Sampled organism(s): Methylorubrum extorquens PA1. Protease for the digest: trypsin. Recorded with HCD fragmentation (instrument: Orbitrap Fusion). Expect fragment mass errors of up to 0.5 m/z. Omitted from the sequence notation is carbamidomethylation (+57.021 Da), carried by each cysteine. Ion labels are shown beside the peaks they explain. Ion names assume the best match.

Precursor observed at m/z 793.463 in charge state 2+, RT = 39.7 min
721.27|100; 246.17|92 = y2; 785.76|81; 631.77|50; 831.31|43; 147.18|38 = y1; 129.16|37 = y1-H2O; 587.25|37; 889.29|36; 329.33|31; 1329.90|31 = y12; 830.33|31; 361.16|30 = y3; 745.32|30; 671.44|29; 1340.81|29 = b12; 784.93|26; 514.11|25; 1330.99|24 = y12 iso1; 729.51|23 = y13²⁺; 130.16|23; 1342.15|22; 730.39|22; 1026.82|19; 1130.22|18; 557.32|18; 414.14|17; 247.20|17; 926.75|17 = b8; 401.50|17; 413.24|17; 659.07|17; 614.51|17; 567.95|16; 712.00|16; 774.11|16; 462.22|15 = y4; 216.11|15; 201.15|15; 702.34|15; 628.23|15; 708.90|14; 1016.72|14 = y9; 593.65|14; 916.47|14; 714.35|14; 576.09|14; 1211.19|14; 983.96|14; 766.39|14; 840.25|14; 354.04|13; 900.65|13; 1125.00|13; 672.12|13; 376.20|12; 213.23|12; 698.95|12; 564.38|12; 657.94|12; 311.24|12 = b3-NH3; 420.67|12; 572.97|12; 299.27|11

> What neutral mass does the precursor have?
It is 1584.911 Da, since (m/z − 1.00728) × 2 gives that value.

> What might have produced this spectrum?
KQAELKDIVVTDVK
Match confidence: 0.99

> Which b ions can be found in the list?
b8 and b12.

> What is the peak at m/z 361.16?
m/z 361.16 corresponds to y3, i.e. the last 3 residues (DVK), charge 1+.

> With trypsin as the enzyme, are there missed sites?
No cut occurred after K1 and K6, so the count is 2.

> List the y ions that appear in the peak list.
y1, y2, y3, y4, y9, y12 and y13.